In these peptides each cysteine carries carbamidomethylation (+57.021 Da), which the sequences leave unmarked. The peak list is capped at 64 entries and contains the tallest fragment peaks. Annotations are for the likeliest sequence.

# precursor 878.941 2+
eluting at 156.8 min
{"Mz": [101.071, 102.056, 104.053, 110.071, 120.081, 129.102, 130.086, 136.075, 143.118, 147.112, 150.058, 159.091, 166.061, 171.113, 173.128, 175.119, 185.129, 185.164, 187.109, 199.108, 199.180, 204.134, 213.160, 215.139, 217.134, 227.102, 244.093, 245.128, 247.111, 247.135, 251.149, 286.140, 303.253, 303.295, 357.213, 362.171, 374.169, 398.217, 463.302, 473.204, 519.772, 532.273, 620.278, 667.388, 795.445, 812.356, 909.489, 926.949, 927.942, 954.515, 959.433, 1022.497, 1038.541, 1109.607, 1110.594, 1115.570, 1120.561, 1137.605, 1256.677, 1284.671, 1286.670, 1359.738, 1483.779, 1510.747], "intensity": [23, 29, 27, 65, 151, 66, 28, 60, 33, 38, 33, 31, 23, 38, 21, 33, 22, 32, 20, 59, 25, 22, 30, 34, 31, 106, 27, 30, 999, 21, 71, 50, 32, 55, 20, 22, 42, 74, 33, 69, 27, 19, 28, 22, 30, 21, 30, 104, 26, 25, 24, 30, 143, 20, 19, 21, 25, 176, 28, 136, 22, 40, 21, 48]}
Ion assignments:
- 150.06: y1 +M
- 247.11: y2 +P
- 473.20: y4 +PE
- 620.28: y5 +F
- 463.30: b4
- 667.39: b6 +GF
- 795.45: b7 +Q
- 909.49: b8 +N
- 1038.54: b9 +E
- 519.77: b9^2
- 1137.61: b10 +V
- 1284.67: b11 +F
- 1510.75: b13 +PE
- 1120.56: b10-NH3
- 199.18: a2
- 1109.61: a10
- 1256.68: a11
- 185.16: internal LV-CO
- 199.11: internal PE-CO
- 213.16: internal LV
- 217.13: internal FP-CO
- 227.10: internal PE
- 244.09: internal NE
- 245.13: internal FP
- 374.17: internal FPE
- 101.07: imm. Q
- 102.06: imm. E
- 104.05: imm. M
- 110.07: imm. H
- 120.08: imm. F
Candidates:
* ILVHGFQNEVFPEPM: near certain, 99%
Modifications: none | Calculated monoisotopic mass: 1755.8654 Da | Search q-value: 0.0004 | From protein: Immunoglobulin superfamily member 21 (IGSF21, Q96ID5) | Location: 361-375 | Species: Homo sapiens | Cleavage: one end was not made by the enzyme | Order not shown by the fragments: I1-H4, G5-F6, P12-E13

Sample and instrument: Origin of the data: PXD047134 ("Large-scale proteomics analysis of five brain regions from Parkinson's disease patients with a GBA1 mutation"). Sample organism: Homo sapiens. The enzyme used for digestion was trypsin. Acquired on Q Exactive HF with HCD.